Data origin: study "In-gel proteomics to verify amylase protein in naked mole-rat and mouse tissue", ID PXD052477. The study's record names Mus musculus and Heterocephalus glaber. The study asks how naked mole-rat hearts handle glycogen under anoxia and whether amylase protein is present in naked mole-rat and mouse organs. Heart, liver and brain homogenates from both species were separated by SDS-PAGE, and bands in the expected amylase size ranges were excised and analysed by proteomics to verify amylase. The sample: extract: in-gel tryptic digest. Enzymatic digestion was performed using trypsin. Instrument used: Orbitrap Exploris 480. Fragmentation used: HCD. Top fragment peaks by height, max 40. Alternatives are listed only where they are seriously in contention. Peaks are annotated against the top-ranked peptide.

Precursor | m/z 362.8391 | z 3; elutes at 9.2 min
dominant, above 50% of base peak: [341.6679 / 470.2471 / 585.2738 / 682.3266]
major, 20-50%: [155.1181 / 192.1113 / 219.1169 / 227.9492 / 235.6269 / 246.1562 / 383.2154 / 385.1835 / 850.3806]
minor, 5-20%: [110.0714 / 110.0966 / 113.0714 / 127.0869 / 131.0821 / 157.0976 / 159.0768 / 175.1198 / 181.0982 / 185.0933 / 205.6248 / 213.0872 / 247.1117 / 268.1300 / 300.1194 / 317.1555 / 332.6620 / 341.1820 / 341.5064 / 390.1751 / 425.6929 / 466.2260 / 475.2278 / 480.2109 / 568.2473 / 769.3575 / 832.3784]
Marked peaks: 341.6679: y6++; 585.2738: y5+; 470.2471: y4+; 682.3266: y6+; 219.1169: a2+; 235.6269: y4++; 385.1835: y7++; 192.1113: y3++; 246.1562: y2+; 383.2154: y3+; 332.6620: y6-H2O++; 341.5064: parent-CH4SO+++; 175.1198: y1+; 110.0714: imm. H; 341.1820: b4-CH4SO+; 131.0821: int(AS-CO); 769.3575: y7+; 159.0768: int(AS); 213.0872: int(PD); 247.1117: b2+; 568.2473: y5-NH3+; 185.0933: int(SP); 157.0976: int(SP-CO); 300.1194: int(SPD)
Putative IDs:
* M(+15.99)VASPDSHAR (0.99)
Mods: oxidation on M1 | Elemental formula: C43H71N15O16S | Explained intensity: 73% | Cleavages seen: 8 of 9 | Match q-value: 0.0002 | Residues whose order the peaks leave open: M1-V2